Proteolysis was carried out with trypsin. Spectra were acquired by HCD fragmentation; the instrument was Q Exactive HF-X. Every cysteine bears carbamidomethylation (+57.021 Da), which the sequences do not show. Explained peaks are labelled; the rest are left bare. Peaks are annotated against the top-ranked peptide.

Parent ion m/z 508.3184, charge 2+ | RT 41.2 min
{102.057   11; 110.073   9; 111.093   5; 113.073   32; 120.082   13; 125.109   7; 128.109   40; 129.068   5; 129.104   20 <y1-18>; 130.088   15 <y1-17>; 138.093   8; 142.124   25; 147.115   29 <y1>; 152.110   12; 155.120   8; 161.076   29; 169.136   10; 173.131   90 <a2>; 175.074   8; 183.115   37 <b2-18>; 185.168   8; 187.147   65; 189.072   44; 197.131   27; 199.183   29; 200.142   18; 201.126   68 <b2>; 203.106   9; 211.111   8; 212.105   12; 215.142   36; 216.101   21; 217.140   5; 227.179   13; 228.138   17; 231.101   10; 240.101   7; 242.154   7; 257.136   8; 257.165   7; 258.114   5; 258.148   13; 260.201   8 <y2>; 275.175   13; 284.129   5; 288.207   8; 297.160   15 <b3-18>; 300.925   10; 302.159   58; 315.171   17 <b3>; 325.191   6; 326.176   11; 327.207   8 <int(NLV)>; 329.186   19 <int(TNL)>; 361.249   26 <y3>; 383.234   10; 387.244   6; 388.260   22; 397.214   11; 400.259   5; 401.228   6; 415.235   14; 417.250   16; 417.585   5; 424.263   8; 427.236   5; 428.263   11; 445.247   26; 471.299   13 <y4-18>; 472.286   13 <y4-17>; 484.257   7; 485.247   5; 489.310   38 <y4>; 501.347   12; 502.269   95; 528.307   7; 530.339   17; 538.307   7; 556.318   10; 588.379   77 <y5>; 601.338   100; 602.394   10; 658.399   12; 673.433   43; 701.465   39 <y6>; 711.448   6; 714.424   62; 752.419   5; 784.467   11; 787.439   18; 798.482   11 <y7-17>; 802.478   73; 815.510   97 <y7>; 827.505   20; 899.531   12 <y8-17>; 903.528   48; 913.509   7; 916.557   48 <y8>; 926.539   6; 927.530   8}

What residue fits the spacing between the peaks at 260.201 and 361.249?
Peak-to-peak difference 101.048; matches threonine (T), residue mass 101.048.

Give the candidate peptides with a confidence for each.
VTNLVQTIK
Probability correct: 0.99

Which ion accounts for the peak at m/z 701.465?
The ion observed at m/z 701.465 is y6. It represents the last 6 residues (LVQTIK), charge 1+.

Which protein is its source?
23S rRNA (Guanosine(2251)-2'-O)-methyltransferase RlmB (rlmB, A0AAW8RAT6, Carnobacterium divergens), residues 199 to 207 (other genes whose proteins hold it: 1).

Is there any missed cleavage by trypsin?
Missed sites: 0.